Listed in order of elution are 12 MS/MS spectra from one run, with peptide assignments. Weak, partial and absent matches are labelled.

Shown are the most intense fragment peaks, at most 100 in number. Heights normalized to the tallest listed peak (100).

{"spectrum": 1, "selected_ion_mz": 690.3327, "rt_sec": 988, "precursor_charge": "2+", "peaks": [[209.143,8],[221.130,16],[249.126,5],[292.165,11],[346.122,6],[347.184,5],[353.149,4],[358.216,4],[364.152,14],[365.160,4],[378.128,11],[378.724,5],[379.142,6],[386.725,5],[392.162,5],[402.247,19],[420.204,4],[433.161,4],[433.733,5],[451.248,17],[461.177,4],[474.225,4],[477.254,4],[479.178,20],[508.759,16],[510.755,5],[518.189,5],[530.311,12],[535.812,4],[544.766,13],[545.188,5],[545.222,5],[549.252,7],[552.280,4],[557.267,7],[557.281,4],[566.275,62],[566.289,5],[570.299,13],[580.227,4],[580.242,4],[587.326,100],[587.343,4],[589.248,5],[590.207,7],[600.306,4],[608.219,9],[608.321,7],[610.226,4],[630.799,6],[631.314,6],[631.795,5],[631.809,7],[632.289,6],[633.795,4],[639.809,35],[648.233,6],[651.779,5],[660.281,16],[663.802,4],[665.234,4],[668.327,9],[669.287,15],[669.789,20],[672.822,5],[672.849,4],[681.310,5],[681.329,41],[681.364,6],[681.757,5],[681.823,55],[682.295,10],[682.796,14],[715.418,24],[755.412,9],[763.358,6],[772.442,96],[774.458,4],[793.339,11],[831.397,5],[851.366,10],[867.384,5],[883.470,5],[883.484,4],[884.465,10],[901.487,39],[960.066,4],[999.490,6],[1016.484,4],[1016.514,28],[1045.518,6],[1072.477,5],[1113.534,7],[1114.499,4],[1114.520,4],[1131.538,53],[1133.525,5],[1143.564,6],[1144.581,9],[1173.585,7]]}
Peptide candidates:
  TFDDEGKGNLNR[Methyl], likely
Neutral mass: 1378.651 Da
Labelled peaks: 221.130 is a(2) | 249.126 is b(2) | 358.216 is y(6)²⁺ | 364.152 is b(3) | 378.128 is FDD internal | 386.725 is y(7)²⁺ | 451.248 is y(8)²⁺ | 479.178 is b(4) | 508.759 is y(9)²⁺ | 530.311 is y(4) | 557.267 is y(10)-H2O²⁺ | 566.275 is y(10)²⁺ | 570.299 is y(5)-NH3 | 580.227 is a(5) | 587.326 is y(5) | 590.207 is b(5)-H2O | 608.219 is b(5) | 630.799 is y(11)-H2O²⁺ | 639.809 is y(11)²⁺ | 665.234 is b(6) | 681.329 is p-H2O²⁺ | 681.823 is p-NH3²⁺ | 715.418 is y(6) | 755.412 is y(7)-NH3 | 772.442 is y(7) | 793.339 is b(7) | 883.470 is y(8)-H2O | 884.465 is y(8)-NH3 | 901.487 is y(8) | 999.490 is y(9)-NH3 | 1016.514 is y(9) | 1113.534 is y(10)-H2O | 1114.520 is y(10)-NH3 | 1131.538 is y(10)

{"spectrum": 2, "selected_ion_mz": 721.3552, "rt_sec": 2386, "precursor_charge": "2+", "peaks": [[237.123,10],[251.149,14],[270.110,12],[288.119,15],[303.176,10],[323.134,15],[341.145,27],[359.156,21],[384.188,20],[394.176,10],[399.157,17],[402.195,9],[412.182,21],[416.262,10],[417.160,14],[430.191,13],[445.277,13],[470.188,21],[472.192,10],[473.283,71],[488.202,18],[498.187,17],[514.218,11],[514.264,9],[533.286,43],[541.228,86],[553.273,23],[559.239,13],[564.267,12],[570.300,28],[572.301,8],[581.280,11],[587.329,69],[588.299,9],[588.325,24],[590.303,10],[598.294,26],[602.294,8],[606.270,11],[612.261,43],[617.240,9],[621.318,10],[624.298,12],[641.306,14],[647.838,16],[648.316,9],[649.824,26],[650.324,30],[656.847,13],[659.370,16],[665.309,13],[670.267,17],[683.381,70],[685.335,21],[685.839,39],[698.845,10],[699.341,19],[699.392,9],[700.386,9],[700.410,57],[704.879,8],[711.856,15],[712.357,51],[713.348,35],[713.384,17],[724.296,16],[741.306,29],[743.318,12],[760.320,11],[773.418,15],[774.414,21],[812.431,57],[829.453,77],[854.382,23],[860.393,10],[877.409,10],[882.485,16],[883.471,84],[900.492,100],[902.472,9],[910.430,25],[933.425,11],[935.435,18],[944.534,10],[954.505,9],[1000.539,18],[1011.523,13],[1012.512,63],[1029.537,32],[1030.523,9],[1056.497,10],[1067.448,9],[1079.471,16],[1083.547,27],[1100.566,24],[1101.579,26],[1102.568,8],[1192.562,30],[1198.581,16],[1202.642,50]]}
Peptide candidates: not identified
Neutral mass: 1440.696 Da

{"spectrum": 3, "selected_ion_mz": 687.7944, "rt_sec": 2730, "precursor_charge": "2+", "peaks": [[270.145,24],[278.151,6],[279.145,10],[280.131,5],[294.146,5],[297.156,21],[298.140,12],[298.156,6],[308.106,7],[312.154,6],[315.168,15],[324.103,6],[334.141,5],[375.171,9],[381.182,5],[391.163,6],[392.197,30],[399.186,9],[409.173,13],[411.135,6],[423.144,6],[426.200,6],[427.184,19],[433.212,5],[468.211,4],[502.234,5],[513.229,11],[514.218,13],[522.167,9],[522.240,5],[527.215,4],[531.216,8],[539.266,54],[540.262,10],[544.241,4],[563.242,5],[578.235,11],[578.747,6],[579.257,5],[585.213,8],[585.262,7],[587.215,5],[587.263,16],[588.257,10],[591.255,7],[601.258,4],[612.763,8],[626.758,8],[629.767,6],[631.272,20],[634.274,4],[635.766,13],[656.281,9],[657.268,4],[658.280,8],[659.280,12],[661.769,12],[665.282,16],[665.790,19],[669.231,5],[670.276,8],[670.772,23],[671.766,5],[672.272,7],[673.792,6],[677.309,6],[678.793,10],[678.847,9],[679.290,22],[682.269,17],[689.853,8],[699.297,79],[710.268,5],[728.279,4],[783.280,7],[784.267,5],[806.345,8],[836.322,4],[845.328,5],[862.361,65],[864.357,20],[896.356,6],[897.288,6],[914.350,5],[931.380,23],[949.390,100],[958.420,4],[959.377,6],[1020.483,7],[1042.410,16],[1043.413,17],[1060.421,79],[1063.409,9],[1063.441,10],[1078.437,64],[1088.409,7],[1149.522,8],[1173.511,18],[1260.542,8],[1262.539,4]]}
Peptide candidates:
  NSLE[Dehydrated]SYC[Carbamidomethyl]FNMK, likely
  NSLES[Dehydrated]YC[Carbamidomethyl]FNMK, long shot
Neutral mass: 1373.574 Da
Labelled peaks for the first candidate: 278.151 is y(2) | 294.146 is SLE[Dehydrated]-H2O internal | 297.156 is b(3)-H2O | 298.140 is b(3)-NH3 | 308.106 is C[Carbamidomethyl]F internal | 312.154 is SLE[Dehydrated] internal | 315.168 is b(3) | 324.103 is YC[Carbamidomethyl] internal | 375.171 is y(3)-NH3 | 392.197 is y(3) | 399.186 is SLE[Dehydrated]S internal | 409.173 is b(4)-NH3 | 411.135 is SYC[Carbamidomethyl] internal | 426.200 is b(4) | 513.229 is b(5) | 522.167 is E[Dehydrated]SYC[Carbamidomethyl] internal | 522.240 is y(4)-NH3 | 539.266 is y(4) | 578.747 is y(9)-NH3²⁺ | 585.213 is YC[Carbamidomethyl]FN internal | 587.263 is y(9)²⁺ | 658.280 is b(6)-H2O | 678.793 is p-H2O²⁺ | 679.290 is p-NH3²⁺ | 682.269 is y(5)-NH3 | 699.297 is y(5) | 836.322 is b(7) | 845.328 is y(6)-NH3 | 862.361 is y(6) | 931.380 is y(7)-H2O | 949.390 is y(7) | 1042.410 is y(8)-H2O | 1043.413 is y(8)-NH3 | 1060.421 is y(8) | 1173.511 is y(9) | 1260.542 is y(10)

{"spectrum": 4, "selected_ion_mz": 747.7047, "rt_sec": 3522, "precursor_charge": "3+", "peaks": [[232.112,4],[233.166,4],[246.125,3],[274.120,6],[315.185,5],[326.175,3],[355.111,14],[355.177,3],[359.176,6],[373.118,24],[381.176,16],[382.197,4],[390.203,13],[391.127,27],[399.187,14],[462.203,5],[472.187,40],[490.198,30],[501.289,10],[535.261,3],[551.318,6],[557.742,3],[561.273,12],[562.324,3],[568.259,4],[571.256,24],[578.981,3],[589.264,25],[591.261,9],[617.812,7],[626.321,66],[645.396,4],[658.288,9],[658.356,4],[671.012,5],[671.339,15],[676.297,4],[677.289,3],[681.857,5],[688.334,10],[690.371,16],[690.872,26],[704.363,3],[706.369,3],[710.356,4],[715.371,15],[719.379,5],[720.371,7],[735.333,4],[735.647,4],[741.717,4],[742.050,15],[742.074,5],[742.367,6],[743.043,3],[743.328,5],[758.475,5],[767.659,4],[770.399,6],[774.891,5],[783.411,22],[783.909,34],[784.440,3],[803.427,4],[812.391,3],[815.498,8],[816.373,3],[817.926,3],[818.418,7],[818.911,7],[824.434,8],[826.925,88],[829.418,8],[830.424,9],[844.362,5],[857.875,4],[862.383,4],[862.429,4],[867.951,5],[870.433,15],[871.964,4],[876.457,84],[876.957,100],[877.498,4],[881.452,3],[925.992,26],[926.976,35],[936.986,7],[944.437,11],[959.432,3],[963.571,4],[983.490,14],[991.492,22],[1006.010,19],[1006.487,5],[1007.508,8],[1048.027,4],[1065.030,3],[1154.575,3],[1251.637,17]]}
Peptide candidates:
  ETC[Carbamidomethyl]VVSWKPPLDNGGAP[Oxidation]IER, likely
Neutral mass: 2240.092 Da
Labelled peaks: 246.125 is SW-CO internal | 274.120 is SW internal | 359.176 is C[Carbamidomethyl]VV internal | 373.118 is b(3)-H2O | 391.127 is b(3) | 462.203 is a(4) | 472.187 is b(4)-H2O | 490.198 is b(4) | 535.261 is b(9)-H2O²⁺ | 561.273 is a(5) | 571.256 is b(5)-H2O | 589.264 is b(5) | 617.812 is y(12)-NH3²⁺ | 626.321 is y(12)²⁺ | 658.288 is b(6)-H2O | 658.356 is y(6) | 671.012 is y(18)³⁺ | 676.297 is b(6) | 681.857 is y(13)-NH3²⁺ | 690.371 is y(13)²⁺ | 690.872 is y(13)²⁺ iso1 | 715.371 is y(7) | 774.891 is y(14)-NH3²⁺ | 783.411 is y(14)²⁺ | 783.909 is y(14)²⁺ iso1 | 812.391 is y(8)-NH3 | 817.926 is y(15)-H2O²⁺ | 818.418 is y(15)-NH3²⁺ | 826.925 is y(15)²⁺ | 829.418 is y(8) | 844.362 is b(7)-H2O | 862.383 is b(7) | 867.951 is y(16)-NH3²⁺ | 876.457 is y(16)²⁺ | 876.957 is y(16)²⁺ iso1 | 925.992 is y(17)²⁺ | 944.437 is y(9) | 1006.010 is y(18)²⁺ | 1048.027 is y(19)-NH3²⁺ | 1154.575 is y(11) | 1251.637 is y(12)

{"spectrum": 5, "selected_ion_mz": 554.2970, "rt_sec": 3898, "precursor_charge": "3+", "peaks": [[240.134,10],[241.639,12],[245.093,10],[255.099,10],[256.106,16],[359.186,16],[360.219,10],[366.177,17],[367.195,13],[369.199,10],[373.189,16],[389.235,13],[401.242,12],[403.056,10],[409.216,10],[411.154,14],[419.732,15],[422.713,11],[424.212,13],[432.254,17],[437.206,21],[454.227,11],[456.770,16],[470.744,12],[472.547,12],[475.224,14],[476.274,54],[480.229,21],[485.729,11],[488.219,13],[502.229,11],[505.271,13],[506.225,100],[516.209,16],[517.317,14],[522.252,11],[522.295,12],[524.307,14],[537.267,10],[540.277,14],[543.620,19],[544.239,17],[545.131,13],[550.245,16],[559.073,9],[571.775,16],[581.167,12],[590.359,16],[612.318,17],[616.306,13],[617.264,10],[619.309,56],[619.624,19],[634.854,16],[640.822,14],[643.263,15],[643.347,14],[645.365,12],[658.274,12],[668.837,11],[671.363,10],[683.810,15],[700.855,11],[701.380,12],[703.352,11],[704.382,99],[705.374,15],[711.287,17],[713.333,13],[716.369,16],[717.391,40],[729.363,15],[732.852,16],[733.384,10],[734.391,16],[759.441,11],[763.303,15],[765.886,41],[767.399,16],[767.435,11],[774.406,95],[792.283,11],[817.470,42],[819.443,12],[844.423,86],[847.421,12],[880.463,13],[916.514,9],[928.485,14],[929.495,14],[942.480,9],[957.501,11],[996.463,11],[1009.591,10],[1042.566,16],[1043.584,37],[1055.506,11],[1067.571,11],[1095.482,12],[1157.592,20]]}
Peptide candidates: no peptide assigned
Neutral mass: 1659.869 Da

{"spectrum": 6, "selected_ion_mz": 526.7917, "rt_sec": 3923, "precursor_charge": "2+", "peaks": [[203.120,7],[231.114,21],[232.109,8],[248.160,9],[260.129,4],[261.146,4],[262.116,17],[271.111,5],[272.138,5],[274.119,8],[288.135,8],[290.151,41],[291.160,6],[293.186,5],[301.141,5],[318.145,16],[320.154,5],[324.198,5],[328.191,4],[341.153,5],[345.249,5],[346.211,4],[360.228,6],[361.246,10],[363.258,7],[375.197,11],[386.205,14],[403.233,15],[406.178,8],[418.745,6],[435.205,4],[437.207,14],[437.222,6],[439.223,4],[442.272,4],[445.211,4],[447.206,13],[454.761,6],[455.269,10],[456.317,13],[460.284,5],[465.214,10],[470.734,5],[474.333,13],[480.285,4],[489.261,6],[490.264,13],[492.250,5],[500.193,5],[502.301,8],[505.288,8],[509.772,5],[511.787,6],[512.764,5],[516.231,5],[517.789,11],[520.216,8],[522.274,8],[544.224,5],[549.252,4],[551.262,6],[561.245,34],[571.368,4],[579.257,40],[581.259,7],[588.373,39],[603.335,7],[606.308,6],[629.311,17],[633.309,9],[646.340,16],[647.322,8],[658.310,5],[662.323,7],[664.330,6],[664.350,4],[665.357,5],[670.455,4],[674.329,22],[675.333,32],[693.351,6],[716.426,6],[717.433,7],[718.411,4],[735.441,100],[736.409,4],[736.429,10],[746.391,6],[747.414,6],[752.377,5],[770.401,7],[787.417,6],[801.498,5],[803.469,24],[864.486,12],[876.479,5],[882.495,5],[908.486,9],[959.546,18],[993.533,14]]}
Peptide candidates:
  ST[Dehydrated]FFNILTK, toss-up
  S[Dehydrated]TFFNILTK, long shot
Neutral mass: 1051.569 Da
Labelled peaks for the first candidate: 248.160 is y(2) | 290.151 is a(3) | 318.145 is b(3) | 361.246 is y(3) | 437.222 is a(4) | 447.206 is b(4)-H2O | 456.317 is y(4)-H2O | 465.214 is b(4) | 474.333 is y(4) | 517.789 is p-H2O²⁺ | 522.274 is FFNI internal | 551.262 is a(5) | 561.245 is b(5)-H2O | 579.257 is b(5) | 588.373 is y(5) | 674.329 is b(6)-H2O | 717.433 is y(6)-H2O | 718.411 is y(6)-NH3 | 735.441 is y(6) | 787.417 is b(7)-H2O

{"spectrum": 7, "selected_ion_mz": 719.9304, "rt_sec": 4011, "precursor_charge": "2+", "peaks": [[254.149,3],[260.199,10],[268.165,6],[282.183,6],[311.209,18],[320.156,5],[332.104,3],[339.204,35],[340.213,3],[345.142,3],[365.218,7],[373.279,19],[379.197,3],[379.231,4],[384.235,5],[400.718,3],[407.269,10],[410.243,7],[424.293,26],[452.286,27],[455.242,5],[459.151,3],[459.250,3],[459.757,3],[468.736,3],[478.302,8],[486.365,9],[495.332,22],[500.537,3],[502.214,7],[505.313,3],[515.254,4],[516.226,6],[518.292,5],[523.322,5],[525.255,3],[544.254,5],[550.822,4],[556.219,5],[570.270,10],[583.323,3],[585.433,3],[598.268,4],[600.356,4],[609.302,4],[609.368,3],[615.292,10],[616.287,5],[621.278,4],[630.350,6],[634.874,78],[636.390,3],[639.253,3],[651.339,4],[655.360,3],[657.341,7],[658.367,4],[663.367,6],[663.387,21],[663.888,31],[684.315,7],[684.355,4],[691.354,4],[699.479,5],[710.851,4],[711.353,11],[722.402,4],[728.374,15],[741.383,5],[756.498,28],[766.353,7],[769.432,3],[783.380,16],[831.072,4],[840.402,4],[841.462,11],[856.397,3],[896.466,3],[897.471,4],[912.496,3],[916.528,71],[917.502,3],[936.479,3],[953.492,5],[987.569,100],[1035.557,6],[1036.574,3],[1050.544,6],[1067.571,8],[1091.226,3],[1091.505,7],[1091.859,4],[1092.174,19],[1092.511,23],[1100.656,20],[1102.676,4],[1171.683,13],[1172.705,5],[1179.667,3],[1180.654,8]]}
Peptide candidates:
  LGPALAC[Carbamidomethyl]GNVIILK, near certain
Calculated monoisotopic mass: 1437.8378 Da
Precursor error: +5.9 ppm
Bond coverage: 12 of 13
Neutral mass: 1437.846 Da
Labelled peaks: 260.199 is y(2) | 268.165 is b(3) | 282.183 is PAL internal | 311.209 is a(4) | 332.104 is C[Carbamidomethyl]GN internal | 339.204 is b(4) | 373.279 is y(3) | 424.293 is a(5) | 452.286 is b(5) | 486.365 is y(4) | 495.332 is a(6) | 505.313 is b(6)-H2O | 523.322 is b(6) | 550.822 is y(10)²⁺ | 570.270 is PALAC[Carbamidomethyl]G internal | 585.433 is y(5) | 634.874 is y(12)²⁺ | 663.387 is y(13)²⁺ | 663.888 is y(13)²⁺ iso1 | 699.479 is y(6) | 756.498 is y(7) | 916.528 is y(8) | 936.479 is b(10)-NH3 | 953.492 is b(10) | 987.569 is y(9) | 1100.656 is y(10) | 1171.683 is y(11) | 1179.667 is b(12)

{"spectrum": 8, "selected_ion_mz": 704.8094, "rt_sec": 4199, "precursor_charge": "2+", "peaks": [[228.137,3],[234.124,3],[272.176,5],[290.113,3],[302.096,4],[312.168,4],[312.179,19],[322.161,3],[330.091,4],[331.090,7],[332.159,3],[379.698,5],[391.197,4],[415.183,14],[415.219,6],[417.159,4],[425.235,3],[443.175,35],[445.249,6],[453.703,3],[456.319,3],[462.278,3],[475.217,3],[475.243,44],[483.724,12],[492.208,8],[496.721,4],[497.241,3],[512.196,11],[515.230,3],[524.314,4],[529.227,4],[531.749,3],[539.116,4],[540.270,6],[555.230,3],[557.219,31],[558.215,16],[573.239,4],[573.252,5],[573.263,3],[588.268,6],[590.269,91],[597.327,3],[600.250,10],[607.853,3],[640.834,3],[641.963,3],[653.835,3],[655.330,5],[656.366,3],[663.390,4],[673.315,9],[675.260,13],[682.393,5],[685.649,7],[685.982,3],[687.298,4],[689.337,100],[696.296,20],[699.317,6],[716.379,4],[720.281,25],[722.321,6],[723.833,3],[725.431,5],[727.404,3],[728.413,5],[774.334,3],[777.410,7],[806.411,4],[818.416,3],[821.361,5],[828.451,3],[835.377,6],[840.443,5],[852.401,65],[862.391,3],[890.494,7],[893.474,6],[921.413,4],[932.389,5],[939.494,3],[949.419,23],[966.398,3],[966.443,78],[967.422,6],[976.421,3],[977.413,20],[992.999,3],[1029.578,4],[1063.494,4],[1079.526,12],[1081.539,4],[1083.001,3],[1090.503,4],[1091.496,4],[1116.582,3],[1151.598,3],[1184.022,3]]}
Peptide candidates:
  C[Pyro-carbamidomethyl]WINYVDYHR, likely
Neutral mass: 1407.604 Da
Labelled peaks: 302.096 is a(2) | 312.179 is y(2) | 330.091 is b(2) | 391.197 is INY internal | 415.183 is a(3) | 443.175 is b(3) | 475.217 is y(7)-NH3²⁺ | 475.243 is y(3) | 483.724 is y(7)²⁺ | 492.208 is NYVD internal | 529.227 is a(4) | 531.749 is y(8)-NH3²⁺ | 540.270 is y(8)²⁺ | 557.219 is b(4) | 573.239 is y(4)-NH3 | 590.269 is y(4) | 689.337 is y(5) | 696.296 is p-NH3²⁺ | 720.281 is b(5) | 835.377 is y(6)-NH3 | 852.401 is y(6) | 949.419 is y(7)-NH3 | 966.443 is y(7) | 1079.526 is y(8)

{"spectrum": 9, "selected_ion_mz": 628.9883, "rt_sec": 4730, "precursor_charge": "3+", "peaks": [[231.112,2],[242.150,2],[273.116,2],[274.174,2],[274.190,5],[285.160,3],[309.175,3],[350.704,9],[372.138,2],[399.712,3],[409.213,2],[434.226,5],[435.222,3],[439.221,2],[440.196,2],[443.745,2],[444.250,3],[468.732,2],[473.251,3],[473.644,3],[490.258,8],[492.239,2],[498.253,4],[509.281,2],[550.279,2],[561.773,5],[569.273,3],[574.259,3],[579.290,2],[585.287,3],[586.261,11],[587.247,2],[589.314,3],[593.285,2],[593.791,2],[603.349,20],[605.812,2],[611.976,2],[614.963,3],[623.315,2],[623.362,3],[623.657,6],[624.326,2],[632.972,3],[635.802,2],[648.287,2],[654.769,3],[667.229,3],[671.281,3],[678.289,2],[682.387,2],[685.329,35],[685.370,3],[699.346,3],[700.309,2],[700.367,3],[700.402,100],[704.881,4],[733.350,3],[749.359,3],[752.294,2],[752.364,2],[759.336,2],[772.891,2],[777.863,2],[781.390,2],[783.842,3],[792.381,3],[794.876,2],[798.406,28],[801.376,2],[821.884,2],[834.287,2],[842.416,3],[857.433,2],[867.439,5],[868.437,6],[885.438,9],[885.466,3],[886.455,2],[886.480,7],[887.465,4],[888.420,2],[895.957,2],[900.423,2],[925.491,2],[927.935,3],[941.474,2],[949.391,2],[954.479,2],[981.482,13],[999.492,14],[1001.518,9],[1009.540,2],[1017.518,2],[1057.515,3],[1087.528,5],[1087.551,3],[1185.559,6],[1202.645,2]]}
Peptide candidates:
  GH[Oxidation]IFDVLSNWPITDVR, likely
Neutral mass: 1883.943 Da
Labelled peaks: 274.190 is y(2) | 350.704 is y(6)²⁺ | 399.712 is b(7)²⁺ | 434.226 is b(8)-H2O²⁺ | 435.222 is y(7)-NH3²⁺ | 443.745 is y(7)²⁺ | 490.258 is y(4) | 586.261 is b(5) | 593.285 is b(10)²⁺ | 593.791 is b(10)²⁺ iso1 | 603.349 is y(5) | 623.315 is p-NH3³⁺ | 682.387 is y(6)-H2O | 685.329 is b(6) | 699.346 is y(12)-NH3²⁺ | 700.402 is y(6) | 772.891 is y(13)-NH3²⁺ | 781.390 is y(13)²⁺ | 798.406 is b(7) | 867.439 is b(8)-H2O | 868.437 is b(8)-H2O iso1 | 885.438 is b(8) | 886.480 is y(7) | 981.482 is b(9)-H2O | 999.492 is b(9) | 1087.551 is y(9) | 1185.559 is b(10)

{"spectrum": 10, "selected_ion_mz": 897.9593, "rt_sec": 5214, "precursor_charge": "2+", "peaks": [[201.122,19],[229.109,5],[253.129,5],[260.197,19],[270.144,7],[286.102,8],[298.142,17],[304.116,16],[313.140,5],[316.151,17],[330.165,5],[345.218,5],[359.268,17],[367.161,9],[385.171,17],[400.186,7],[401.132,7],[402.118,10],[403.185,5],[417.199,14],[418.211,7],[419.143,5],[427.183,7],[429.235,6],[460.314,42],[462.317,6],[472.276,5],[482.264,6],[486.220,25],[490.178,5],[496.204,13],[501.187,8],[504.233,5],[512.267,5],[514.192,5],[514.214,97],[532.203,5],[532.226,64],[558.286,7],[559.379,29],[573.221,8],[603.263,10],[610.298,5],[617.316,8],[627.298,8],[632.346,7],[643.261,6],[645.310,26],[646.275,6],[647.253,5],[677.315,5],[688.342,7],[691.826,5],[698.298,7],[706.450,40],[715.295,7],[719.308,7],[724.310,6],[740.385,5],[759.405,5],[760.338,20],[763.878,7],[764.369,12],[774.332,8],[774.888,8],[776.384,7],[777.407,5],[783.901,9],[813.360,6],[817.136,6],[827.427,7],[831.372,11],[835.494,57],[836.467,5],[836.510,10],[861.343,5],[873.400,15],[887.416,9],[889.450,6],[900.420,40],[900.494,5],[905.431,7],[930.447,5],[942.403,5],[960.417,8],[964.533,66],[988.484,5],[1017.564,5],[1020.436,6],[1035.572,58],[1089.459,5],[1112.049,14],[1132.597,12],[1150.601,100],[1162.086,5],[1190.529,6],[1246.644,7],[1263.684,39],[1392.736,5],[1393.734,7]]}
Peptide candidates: unknown
Neutral mass: 1793.904 Da

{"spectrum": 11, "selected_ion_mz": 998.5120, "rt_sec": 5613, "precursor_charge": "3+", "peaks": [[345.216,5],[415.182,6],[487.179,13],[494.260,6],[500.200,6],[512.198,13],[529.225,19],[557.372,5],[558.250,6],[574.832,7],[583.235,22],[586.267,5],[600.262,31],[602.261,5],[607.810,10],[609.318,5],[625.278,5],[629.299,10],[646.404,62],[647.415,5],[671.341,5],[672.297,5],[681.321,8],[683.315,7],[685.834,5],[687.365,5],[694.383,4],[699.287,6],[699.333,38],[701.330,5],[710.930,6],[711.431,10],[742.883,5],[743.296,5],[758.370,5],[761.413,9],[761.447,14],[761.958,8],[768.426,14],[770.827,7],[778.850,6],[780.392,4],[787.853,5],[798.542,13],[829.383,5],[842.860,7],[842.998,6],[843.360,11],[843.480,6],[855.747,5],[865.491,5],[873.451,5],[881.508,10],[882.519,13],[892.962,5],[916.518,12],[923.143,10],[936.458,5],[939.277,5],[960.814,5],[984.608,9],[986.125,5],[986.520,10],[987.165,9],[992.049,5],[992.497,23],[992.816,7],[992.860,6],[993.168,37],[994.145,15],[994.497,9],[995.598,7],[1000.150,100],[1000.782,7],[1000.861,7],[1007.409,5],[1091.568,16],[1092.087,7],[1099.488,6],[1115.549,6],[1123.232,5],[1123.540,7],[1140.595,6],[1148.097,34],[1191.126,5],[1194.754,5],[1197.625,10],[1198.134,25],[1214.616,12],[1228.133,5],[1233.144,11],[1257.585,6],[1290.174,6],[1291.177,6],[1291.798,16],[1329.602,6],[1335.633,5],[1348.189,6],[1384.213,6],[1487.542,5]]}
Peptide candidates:
  IDADNAVNSDFFYSE[Methyl]PPLADLKPLLSK, long shot
Neutral mass: 2992.514 Da
Labelled peaks: 415.182 is b(4) | 494.260 is PPLAD internal | 512.198 is b(5)-NH3 | 529.225 is b(5) | 557.372 is y(5) | 583.235 is b(6)-NH3 | 600.262 is b(6) | 646.404 is y(12)²⁺ | 681.321 is b(7)-H2O | 699.333 is b(7) | 761.447 is y(14)²⁺ | 798.542 is y(7) | 916.518 is y(16)²⁺ | 960.814 is y(26)³⁺ | 984.608 is y(9) | 992.497 is p-H2O³⁺ | 1148.097 is y(20)²⁺ | 1194.754 is y(11) | 1197.625 is y(21)²⁺ | 1198.134 is y(21)²⁺ iso1 | 1233.144 is y(22)²⁺ | 1290.174 is y(23)²⁺ | 1291.798 is y(12)

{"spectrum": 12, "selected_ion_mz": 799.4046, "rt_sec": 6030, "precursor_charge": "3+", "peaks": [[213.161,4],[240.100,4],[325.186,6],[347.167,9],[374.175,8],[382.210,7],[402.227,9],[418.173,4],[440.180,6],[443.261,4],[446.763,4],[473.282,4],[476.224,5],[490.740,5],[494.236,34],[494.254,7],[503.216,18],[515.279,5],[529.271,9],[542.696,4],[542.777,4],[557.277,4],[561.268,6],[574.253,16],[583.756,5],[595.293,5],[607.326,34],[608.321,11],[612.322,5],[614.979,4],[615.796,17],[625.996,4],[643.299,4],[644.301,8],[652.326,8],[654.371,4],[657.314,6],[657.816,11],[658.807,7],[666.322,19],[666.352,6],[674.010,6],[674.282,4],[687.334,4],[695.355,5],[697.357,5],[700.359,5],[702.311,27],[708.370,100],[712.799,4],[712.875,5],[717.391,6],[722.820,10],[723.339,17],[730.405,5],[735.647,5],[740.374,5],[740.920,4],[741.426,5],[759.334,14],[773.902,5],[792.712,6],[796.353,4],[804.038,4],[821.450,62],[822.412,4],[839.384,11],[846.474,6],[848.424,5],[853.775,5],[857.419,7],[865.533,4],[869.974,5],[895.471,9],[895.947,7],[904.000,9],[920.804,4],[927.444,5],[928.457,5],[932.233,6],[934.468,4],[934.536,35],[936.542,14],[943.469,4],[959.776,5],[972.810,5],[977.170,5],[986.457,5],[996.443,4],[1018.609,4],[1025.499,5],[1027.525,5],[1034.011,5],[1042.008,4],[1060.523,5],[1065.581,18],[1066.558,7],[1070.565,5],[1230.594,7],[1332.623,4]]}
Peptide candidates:
  MLEEAQGPINFTMLLTLFGDR, near certain
Calculated monoisotopic mass: 2395.1916 Da
Precursor error: +0.2 ppm
Bond coverage: 13 of 20
Neutral mass: 2395.192 Da
Labelled peaks: 325.186 is PIN internal | 347.167 is y(3) | 374.175 is b(3) | 382.210 is GPIN internal | 402.227 is y(7)-H2O²⁺ | 476.224 is y(4)-H2O | 494.236 is y(4) | 503.216 is b(4) | 574.253 is b(5) | 607.326 is y(5) | 702.311 is b(6) | 708.370 is y(6) | 759.334 is b(7) | 821.450 is y(7) | 934.536 is y(8) | 1065.581 is y(9) | 1230.594 is b(11)

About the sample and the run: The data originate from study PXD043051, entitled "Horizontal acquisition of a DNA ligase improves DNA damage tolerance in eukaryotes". Derived from Adineta vaga. Experimental condition: material: whole animal soluble protein extract. Proteolytic enzyme: trypsin. The mass spectrometer was timsTOF Pro.